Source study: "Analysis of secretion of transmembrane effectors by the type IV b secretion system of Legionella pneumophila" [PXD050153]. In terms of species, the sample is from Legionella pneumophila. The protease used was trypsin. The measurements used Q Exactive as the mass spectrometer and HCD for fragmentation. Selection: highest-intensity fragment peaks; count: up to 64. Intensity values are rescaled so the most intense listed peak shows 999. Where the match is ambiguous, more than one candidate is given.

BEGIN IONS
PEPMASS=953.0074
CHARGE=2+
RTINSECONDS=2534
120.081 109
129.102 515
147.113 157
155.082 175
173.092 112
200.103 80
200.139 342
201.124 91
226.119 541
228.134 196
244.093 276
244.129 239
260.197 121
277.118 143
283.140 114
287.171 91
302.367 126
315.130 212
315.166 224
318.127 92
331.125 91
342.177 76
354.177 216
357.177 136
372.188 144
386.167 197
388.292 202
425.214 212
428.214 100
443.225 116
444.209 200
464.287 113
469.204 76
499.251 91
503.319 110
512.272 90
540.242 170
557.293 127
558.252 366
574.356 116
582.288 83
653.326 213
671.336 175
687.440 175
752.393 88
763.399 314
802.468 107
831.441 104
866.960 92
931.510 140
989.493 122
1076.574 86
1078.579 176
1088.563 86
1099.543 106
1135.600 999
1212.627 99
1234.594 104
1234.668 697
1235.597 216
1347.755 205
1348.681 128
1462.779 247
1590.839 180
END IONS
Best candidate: ATAAGADIVGFEDLADKIK
Conf.: confident, 99%
Not ruled out: none close
Chemical formula: C84H137N21O29
Calculated monoisotopic mass: 1903.9891 Da
Mass error: +5.8 ppm
Bond coverage: 17 of 18
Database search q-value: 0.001
Protein match: Large ribosomal subunit protein uL1 (rplA, Q5ZYQ3)
Protein's organism: Legionella pneumophila
Fragment ions: 120.081 is immonium F; 129.102 is y1-H2O; 147.113 is y1; 155.082 is b2-H2O; 173.092 is b2; 200.103 is int. AAG; 226.119 is b3-H2O; 244.093 is int. GAD; 244.129 is b3; 260.197 is y2; 277.118 is int. FE; 287.171 is a4; 315.130 is int. AGAD; 315.166 is b4; 354.177 is b5-H2O; 357.177 is int. GADI; 372.188 is b5; 388.292 is y3; 425.214 is b6-H2O; 443.225 is b6; 503.319 is y4; 540.242 is b7-H2O; 558.252 is b7; 574.356 is y5; 653.326 is b8-H2O; 671.336 is b8; 687.440 is y6; 752.393 is b9-H2O; 802.468 is y7; 831.441 is y16²⁺; 866.960 is y17²⁺; 931.510 is y8; 1078.579 is y9; 1135.600 is y10; 1234.668 is y11; 1347.755 is y12; 1462.779 is y13; 1590.839 is y15